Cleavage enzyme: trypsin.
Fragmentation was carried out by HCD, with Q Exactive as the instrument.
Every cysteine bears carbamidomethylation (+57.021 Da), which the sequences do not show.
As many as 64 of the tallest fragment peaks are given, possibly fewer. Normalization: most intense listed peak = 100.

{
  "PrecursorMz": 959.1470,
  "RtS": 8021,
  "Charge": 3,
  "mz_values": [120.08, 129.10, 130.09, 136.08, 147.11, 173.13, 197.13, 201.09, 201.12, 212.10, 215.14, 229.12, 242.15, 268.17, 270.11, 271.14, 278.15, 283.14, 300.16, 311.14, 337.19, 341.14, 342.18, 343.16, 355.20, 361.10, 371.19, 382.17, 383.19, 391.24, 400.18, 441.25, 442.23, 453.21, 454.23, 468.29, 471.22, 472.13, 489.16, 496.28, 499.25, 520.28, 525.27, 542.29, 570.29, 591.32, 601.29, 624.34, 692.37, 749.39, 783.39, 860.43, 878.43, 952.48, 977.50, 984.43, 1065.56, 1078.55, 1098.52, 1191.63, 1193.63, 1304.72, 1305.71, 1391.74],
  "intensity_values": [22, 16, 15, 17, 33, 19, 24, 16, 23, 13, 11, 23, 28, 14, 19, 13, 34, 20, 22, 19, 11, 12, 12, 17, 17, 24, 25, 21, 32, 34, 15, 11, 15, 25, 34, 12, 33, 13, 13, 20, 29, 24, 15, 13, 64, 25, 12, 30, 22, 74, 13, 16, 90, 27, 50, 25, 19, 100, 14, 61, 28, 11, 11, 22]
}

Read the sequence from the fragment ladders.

Precursor record: m/z 959.1470 | charge 3+ | neutral mass 2874.419 Da.

In the y series, reading runs from the C-terminus and begins at water plus a proton (19.018):
y1 147.11: +128.09 = K
y2 278.15: +131.04 = M
y3 391.24: +113.09 = L/I
y4 520.28: +129.04 = E
y5 591.32: +71.04 = A
y6 692.37: +101.05 = T
y7 749.39: +57.02 = G
y8 878.43: +129.04 = E
y9 977.50: +99.07 = V
y10 1078.55: +101.05 = T
y11 1191.63: +113.08 = L/I
y12 1304.72: +113.09 = L/I
y13 1391.74: +87.02 = S
Interval from the last y ion to the full peptide (MH+): 1483.69 = an unread stretch

b ions: N-terminus first, starting mass one proton (1.007):
b? 242.15: +241.14 = a gap, perhaps L/I + Q
b? 371.19: +129.04 = E
b? 442.23: +71.04 = A
b? 499.25: +57.02 = G
b? 570.29: +71.04 = A
b? 952.48: +382.19 = an unread stretch
b? 1065.56: +113.08 = L/I
b? 1193.63: +128.07 = Q

The complement of y 1391.74 lies 291.06 from b 1193.63: a gap, perhaps C(+57.02) + M

The steps fix <241.14>EAGA<382.19>LQ<291.06>SLLTVEGTAELMK, where a mass stands for residues that they leave open. Any L could be I.

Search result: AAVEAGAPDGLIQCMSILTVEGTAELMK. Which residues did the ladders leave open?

AAV accounts for the 241.14 gap (calc. 241.143).
PDGL accounts for the 382.19 gap (calc. 382.185).
C(cam)M accounts for the 291.06 gap (calc. 291.071).
Whole peptide: calculated 2874.418 Da, measured 2874.419.

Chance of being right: 99%
Matched peaks: y1-H2O at 129.10, y1-NH3 at 130.09, y1 at 147.11, internal SI-CO at 173.13, internal LT-H2O at 197.13, internal EA at 201.09, internal SI at 201.12, internal LT at 215.14, internal VE at 229.12, b3 at 242.15, internal PDG at 270.11, y2 at 278.15, internal AVE at 300.16, internal GAPD at 341.14, b4 at 371.19, internal PDGL at 383.19, y3 at 391.24, b5 at 442.23, internal PDGLI at 496.28, b6 at 499.25, y4 at 520.28, a7 at 542.29, b7 at 570.29, y5 at 591.32, internal PDGLIQ at 624.34, y6 at 692.37, y7 at 749.39, y8-H2O at 860.43, y8 at 878.43, b11 at 952.48, y9 at 977.50, b12 at 1065.56, y10 at 1078.55, y11 at 1191.63, b13 at 1193.63, y12 at 1304.72, y12 isotope at 1305.71, y13 at 1391.74